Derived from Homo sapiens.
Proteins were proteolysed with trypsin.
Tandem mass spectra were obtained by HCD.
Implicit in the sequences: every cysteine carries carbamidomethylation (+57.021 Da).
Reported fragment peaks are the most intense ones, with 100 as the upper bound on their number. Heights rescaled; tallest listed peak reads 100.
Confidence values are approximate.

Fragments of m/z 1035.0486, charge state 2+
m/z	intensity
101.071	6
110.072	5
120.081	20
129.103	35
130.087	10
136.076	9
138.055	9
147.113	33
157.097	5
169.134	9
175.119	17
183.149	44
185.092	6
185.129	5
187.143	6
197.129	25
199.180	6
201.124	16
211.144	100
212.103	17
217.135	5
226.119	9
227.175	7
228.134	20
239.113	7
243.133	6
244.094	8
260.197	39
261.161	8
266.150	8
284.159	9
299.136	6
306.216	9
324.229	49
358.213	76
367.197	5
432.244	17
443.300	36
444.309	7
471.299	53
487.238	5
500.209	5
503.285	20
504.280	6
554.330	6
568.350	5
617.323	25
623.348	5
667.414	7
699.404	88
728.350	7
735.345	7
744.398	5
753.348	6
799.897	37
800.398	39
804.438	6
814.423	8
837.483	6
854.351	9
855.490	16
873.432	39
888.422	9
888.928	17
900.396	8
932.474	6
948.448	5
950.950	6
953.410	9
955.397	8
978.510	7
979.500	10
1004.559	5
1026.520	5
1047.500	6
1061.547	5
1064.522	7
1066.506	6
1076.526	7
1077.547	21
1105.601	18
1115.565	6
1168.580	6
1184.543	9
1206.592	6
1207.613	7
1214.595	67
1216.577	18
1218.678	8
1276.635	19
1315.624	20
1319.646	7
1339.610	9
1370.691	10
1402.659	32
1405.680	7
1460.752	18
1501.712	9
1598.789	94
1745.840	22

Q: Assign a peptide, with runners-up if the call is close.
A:
1. IPIFPVSTPSSEDPVAGDIK, secure

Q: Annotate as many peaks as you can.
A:
| m/z | ion |
|---|---|
| 120.08 | immonium F |
| 129.10 | y1-H2O |
| 130.09 | y1-NH3 |
| 147.11 | y1 |
| 157.10 | internal PS-CO |
| 169.13 | internal PV-CO |
| 183.15 | a2 |
| 185.09 | internal PS |
| 197.13 | internal PV |
| 211.14 | b2 |
| 228.13 | internal VAG |
| 244.09 | internal AGD |
| 260.20 | y2 |
| 261.16 | internal IF |
| 266.15 | internal PVS-H2O |
| 284.16 | internal PVS |
| 306.22 | b3-H2O |
| 324.23 | b3 |
| 358.21 | internal PIF |
| 432.24 | y4 |
| 443.30 | a4 |
| 471.30 | b4 |
| 503.29 | y5 |
| 554.33 | internal PIFPV |
| 568.35 | b5 |
| 667.41 | b6 |
| 699.40 | y7 |
| 799.90 | y16++ |
| 800.40 | y16++ M+1 |
| 814.42 | y8 |
| 837.48 | b8-H2O |
| 855.49 | b8 |
| 873.43 | y17++ |
| 978.51 | y19++ |
| 1026.52 | prec-NH3++ |
| 1214.60 | y12 |
| 1315.62 | y13 |
| 1370.69 | b13 |
| 1402.66 | y14 |
| 1501.71 | y15 |
| 1598.79 | y16 |
| 1745.84 | y17 |

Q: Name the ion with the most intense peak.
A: m/z 211.144 is due to b2, that is, the first 2 residues (IP), charge 1+.

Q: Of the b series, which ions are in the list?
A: b2, b3, b4, b5, b6, b8 and b13.